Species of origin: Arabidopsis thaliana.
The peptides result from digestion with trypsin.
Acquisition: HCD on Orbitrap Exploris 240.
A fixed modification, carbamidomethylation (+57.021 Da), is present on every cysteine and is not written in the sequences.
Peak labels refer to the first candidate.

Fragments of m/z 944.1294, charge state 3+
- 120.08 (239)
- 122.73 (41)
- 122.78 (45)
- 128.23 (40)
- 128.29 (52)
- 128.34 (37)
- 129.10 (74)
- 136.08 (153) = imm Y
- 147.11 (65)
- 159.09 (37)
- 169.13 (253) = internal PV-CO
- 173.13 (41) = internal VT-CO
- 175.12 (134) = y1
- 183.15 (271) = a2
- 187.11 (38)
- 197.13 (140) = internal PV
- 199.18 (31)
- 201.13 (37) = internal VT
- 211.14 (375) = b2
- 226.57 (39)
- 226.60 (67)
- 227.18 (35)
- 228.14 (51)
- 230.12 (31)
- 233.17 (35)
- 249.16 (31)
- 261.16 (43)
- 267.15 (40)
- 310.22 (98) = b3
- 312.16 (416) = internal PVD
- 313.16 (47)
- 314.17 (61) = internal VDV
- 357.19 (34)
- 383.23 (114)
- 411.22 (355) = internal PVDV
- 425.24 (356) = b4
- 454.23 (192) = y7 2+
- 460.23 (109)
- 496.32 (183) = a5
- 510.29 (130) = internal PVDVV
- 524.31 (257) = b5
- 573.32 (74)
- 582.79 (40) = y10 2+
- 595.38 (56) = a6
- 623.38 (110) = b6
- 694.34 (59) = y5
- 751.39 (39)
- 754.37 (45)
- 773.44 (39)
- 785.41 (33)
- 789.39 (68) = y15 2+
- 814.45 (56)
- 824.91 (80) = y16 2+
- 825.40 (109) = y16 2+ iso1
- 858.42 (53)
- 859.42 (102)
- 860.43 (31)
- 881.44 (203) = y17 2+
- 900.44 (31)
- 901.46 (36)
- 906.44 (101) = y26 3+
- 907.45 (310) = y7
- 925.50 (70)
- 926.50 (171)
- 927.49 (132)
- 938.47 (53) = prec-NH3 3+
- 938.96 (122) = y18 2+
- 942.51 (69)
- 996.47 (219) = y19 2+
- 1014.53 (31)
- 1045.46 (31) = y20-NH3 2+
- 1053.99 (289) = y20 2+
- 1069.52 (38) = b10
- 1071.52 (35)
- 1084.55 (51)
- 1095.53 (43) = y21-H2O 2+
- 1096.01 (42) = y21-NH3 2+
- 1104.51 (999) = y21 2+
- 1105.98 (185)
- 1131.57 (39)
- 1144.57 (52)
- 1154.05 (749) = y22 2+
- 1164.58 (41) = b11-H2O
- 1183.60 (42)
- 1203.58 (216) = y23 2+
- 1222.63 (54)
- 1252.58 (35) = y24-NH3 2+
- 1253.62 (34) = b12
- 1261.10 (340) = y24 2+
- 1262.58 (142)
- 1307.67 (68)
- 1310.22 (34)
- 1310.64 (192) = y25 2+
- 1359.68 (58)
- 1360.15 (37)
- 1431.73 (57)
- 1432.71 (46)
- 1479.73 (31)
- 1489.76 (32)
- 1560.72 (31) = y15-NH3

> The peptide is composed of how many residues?
The peptide is 27 residues long.

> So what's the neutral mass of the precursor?
Taking the proton mass 1.00728 off the m/z and then multiplying by 3 gives 2829.366 Da.

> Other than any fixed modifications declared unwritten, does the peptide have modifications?
Nope.

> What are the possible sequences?
LPVDVVTDDDLAAAAAEAADGRPVYCR
Assignment confidence: 99%